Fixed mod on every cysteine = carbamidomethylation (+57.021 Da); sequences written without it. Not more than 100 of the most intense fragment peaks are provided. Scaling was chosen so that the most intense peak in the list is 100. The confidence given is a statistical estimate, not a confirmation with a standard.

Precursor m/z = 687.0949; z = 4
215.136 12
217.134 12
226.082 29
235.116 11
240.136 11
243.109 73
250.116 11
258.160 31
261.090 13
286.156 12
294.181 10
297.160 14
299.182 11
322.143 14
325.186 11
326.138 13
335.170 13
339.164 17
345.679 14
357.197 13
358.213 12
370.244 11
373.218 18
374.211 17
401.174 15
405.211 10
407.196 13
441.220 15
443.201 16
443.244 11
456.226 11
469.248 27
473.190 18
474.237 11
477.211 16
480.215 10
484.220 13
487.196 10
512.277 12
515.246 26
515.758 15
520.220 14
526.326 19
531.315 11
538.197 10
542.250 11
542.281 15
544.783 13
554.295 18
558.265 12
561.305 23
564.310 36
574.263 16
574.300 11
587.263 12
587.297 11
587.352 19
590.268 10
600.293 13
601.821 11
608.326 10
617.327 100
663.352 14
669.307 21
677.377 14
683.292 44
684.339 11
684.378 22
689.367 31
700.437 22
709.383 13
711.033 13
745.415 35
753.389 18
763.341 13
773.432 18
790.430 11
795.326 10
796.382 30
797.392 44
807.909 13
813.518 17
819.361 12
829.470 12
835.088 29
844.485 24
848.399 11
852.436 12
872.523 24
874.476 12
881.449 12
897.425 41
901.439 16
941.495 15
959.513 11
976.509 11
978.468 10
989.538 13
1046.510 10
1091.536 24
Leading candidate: NQLMESLKAEGEDVIEDVKPTGQSK
Estimated probability: 90%
Calculated monoisotopic mass: 2744.3538 Da | Mass error: -1.2 ppm | Share of listed intensity explained: 25% | Protein match: Coatomer subunit delta (At5g05010, Q93Y22) | Species: Arabidopsis thaliana | Neutral mass: 2744.350 Da | Order not shown by the fragments: N1-Q2, M4-K8, A9-I15, P20-K25
Identified fragments:
226.082	b2-NH3
243.109	b2
339.164	b3-NH3
373.218	y7^2
544.783	y10^2
600.293	y6-NH3
617.327	y6
745.415	y7
797.392	y22^3
835.088	y23^3
844.485	y8
901.439	y17^2
941.495	y9-H2O
959.513	y9

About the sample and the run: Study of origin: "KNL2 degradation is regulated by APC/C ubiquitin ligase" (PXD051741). Species: Arabidopsis thaliana. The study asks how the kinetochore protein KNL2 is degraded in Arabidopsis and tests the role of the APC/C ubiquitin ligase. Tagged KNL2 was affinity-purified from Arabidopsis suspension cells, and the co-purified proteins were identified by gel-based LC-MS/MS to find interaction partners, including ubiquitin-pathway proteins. Conditions of this sample: extract: IgG bead affinity purification, in-gel tryptic digest. The sample was digested using trypsin. The mass spectrometer was maXis.